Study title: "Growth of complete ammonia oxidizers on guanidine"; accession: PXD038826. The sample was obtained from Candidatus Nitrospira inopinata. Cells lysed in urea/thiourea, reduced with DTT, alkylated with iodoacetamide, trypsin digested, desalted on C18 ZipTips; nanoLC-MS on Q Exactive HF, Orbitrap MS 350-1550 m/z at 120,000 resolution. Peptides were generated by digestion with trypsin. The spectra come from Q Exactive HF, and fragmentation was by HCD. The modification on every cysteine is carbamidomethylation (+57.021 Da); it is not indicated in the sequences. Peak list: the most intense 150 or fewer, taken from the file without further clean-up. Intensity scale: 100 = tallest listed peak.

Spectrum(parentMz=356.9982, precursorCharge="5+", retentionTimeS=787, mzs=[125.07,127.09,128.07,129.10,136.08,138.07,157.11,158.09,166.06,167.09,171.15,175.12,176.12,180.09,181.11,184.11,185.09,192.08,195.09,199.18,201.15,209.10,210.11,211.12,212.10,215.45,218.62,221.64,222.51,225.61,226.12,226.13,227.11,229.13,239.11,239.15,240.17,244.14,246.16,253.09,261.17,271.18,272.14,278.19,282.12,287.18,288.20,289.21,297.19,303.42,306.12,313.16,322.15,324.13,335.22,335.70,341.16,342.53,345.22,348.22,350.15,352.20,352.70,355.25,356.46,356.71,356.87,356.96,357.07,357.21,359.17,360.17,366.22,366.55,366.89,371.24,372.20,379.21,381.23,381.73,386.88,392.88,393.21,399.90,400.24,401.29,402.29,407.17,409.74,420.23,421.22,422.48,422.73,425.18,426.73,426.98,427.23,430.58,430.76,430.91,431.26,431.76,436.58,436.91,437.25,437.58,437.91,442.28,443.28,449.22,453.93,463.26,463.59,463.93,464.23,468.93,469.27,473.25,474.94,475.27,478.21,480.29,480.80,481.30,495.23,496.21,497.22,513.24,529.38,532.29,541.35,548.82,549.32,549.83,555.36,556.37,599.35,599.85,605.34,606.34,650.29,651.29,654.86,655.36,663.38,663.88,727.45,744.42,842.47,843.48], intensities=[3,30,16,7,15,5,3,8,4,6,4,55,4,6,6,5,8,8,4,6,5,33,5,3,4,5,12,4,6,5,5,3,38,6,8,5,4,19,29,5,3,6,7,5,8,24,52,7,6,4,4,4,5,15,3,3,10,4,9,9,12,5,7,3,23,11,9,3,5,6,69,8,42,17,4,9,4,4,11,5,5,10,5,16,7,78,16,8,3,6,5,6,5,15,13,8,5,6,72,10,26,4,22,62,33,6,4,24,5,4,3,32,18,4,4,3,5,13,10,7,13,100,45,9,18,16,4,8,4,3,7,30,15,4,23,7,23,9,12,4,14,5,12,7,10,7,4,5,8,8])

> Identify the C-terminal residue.
Arginine, i.e. R.

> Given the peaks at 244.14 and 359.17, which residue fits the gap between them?
Observed 115.03, residue mass 115.03, matched to aspartate (D).

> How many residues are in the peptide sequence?
15 residues long.

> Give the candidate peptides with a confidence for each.
SRDPQTHVVRYPVAR (prob. 99%)

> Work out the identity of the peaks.
y1 175.12, y2 246.16, y3 345.22, y4 442.28, y4(2+) 221.64, y5 605.34, y6(2+) 381.23, y7(2+) 430.76, y8(2+) 480.29, y9(2+) 548.82, y9(3+) 366.22, y10(2+) 599.35, y10(3+) 399.90, y11(2+) 663.38, y12(3+) 474.94, b2 244.14, b3 359.17, b3(2+) 180.09, b10(3+) 392.88, y1-H2O 157.11, y1-NH3 158.09, y2-NH3 229.13, y6-NH3 744.42, y7-NH3 843.48, y11-NH3(2+) 654.86, b2-H2O 226.13, b2-NH3 227.11, b3-H2O 341.16, int(TH-CO) 211.12, int(PQ) 226.12, int(TH) 239.11, int(RD) 272.14, int(VVR) 355.25, int(PQTH) 464.23, immonium Y 136.08, y1 M+1 176.12, b3 M+1 360.17, y9(3+) M+1 366.55, y9(3+) M+2 366.89, y6(2+) M+1 381.73, b10(3+) M+1 393.21, y10(3+) M+1 400.24, y7(2+) M+1 431.26, y7(2+) M+2 431.76, y4 M+1 443.28, y12(3+) M+1 475.27, y8(2+) M+1 480.80, y8(2+) M+2 481.30, y9(2+) M+1 549.32, y9(2+) M+2 549.83, y10(2+) M+1 599.85, y5 M+1 606.34, y11-NH3(2+) M+1 655.36, y11(2+) M+1 663.88

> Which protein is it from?
Uncharacterized protein (NITINOP_0616, A0A0S4KMK7), residues 191 to 205.

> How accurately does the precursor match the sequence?
The deviation from the calculated m/z of 356.9971 is +3.0 ppm.